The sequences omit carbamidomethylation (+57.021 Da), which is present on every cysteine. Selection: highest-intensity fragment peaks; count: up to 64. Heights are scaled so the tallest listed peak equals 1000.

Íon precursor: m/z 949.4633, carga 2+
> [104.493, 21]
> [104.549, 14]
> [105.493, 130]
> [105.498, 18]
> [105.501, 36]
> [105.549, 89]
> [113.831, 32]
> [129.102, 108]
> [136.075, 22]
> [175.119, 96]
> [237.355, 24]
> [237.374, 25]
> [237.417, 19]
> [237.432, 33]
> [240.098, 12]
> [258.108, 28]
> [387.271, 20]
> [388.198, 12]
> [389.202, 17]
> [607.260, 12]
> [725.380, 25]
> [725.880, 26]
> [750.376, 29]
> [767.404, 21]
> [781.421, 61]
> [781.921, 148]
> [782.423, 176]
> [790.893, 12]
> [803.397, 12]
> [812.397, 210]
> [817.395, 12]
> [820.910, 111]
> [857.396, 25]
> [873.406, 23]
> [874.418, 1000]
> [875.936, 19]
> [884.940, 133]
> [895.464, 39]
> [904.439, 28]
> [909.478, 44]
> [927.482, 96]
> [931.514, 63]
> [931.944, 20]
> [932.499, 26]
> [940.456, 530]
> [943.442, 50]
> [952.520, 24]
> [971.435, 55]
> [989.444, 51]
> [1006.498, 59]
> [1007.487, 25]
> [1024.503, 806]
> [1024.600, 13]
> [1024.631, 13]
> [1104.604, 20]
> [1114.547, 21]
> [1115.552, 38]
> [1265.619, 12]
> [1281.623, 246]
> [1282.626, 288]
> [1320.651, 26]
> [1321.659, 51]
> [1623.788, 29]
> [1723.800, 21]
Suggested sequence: EQPPSLTRN[Deamidated]GPLSCGQR
Confidence: 0.90
Other candidates: -
Modified residues: deamidation on N9
Elemental formula: C77H128N26O28S
Precursor mass error: +0.4 ppm
Share of listed intensity explained: 59%
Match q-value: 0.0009
Source protein: Coagulation factor XII (F12, P00748)
Location: 346-362
Protein's organism: Homo sapiens
Neutral mass: 1896.912 Da
Peaks accounted for:
175.119,y1+
607.260,y5+
817.395,y7+
874.418,y8+
989.444,y9+
820.910,y15++
884.940,y16++
258.108,b2+
909.478,b8+
1024.503,b9+
1723.800,b16+
857.396,y8-NH3+
971.435,y9-H2O+
1623.788,y15-NH3+
812.397,y15-NH3++
875.936,y16-H2O++
240.098,b2-H2O+
1006.498,b9-H2O+
940.456,parent-H2O++

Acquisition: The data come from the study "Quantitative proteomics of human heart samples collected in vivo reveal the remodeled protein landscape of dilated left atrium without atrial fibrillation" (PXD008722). Sample source (organism): Homo sapiens. Conditions of this sample: material: right atrium biopsy; clinical group: mitral valve regurgitation; fraction: 7. Digested with trypsin. Instrument and fragmentation method: Q Exactive, HCD.